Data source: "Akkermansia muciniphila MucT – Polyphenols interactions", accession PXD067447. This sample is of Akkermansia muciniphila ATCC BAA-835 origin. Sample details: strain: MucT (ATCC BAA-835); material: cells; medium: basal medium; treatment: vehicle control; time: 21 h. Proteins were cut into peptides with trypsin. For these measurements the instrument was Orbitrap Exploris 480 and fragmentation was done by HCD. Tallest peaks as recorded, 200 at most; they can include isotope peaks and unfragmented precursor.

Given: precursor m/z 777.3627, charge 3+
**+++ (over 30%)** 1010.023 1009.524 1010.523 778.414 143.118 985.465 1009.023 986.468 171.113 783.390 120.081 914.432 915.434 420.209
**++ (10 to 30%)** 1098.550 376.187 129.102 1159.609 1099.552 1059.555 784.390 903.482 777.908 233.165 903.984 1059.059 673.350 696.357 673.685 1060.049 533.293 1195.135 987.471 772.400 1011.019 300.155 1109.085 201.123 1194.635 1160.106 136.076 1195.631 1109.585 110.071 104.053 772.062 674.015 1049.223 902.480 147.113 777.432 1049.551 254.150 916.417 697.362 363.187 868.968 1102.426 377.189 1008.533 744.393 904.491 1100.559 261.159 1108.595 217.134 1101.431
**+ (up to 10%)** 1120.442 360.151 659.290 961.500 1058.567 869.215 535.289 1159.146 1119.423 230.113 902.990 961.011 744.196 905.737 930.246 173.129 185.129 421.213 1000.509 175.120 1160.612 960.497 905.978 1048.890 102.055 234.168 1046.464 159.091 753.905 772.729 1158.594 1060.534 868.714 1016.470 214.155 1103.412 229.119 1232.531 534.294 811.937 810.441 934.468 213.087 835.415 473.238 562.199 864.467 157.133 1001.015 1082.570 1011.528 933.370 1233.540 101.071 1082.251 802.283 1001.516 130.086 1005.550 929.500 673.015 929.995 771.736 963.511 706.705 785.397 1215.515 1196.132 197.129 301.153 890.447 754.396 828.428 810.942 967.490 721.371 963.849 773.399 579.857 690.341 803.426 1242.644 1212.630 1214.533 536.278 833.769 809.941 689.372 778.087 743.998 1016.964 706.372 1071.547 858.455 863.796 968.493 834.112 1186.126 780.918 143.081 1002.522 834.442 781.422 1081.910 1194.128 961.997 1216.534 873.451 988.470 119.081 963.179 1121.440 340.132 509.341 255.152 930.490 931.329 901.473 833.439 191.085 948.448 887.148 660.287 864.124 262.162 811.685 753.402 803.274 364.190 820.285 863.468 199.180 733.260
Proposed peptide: AVEPMMSDNGSILAMSYLGSEK
Estimated probability: 99%
Molecular formula: C98H160N24O35S3 | Precursor error: +1.0 ppm | Explained intensity: 28% | Backbone bonds with an ion: 12 of 21 | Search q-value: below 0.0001 | Protein: Enoyl-[acyl-carrier-protein] reductase [NADH] (Amuc_1642, B2UM18) | Residues: 133-154 | Species: Akkermansia muciniphila | Measured neutral mass: 2329.066 Da | Stretches of unproven order: A1-V2, P4-M6, S7-I12, S20-E21
Assignments:
imm E	102.055
imm M	104.053
y1-18	129.102
y1-17	130.086
imm Y	136.076
a2	143.118
y1	147.113
b2	171.113
b3	300.155
y3	363.187
int. SYL	364.190
y4	420.209
y4 iso1	421.213
y5	533.293
y5 iso1	534.294
int. PMMSD	562.199
b6	659.290
b6 iso1	660.287
y6	696.357
y6 iso1	697.362
y7	783.390
y7 iso1	784.390
y7 iso2	785.397
y8	914.432
y8 iso1	915.434
y9	985.465
y9 iso1	986.468
y9 iso2	987.471
y9 iso3	988.470
y10	1098.550
y10 iso1	1099.552
y10 iso2	1100.559
b11-18	1101.431
b11-17	1102.426
b12	1232.531
b12 iso1	1233.540